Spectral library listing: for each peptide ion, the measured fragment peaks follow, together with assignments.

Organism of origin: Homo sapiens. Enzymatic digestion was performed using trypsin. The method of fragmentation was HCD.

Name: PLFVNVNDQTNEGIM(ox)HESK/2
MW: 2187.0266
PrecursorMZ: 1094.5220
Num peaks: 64
120.08 11 Imm-F
183.15 43 a2
211.14 83 b2
214.12 10 internal-VN
219.15 9 internal-FV-CO
234.14 10 y2
247.14 6 internal-FV
358.21 100 b3
361.19 16 internal-FVN
363.19 14 y3
427.24 6
429.29 30 a4
457.28 35 b4
500.25 28 y4
526.30 14
554.30 35 b5-NH3
571.32 39 b5
583.28 15 y5-CH4SO
642.40 10 a6
647.28 24 y5
653.37 12 b6-NH3
670.39 40 b6
753.39 10 y7-CH4SO
760.37 7 y6
784.43 10 b7
817.39 24 y7
866.38 8 y15++
882.44 7 b8-NH3
899.47 20 b8
915.92 9 y16++
916.41 11
946.44 14 y8
957.46 6
957.95 8
977.96 7 b17++
981.44 7
989.45 22 y17++
1028.51 6
1030.53 11
1045.50 6
1054.01 18
1060.47 12 y9
1062.52 62 prec-CH4SO++
1077.51 11
1085.51 14 prec-H2O++
1086.01 42 prec-NH3++
1097.52 6 y10-CH4SO
1161.52 15 y10
1225.58 7 b11-NH3
1272.56 10 y11-NH3
1289.58 16 y11
1340.60 7
1371.66 7 b12
1404.60 14 y12
1454.65 20 y13-CH4SO
1501.62 8 y13-NH3
1518.65 40 y13
1553.73 9 y14-CH4SO
1617.72 12 y14
1667.77 11 y15-CH4SO
1714.73 8 y15-NH3
1731.75 24 y15
1830.83 6 y16
1831.81 6
Confidence: confident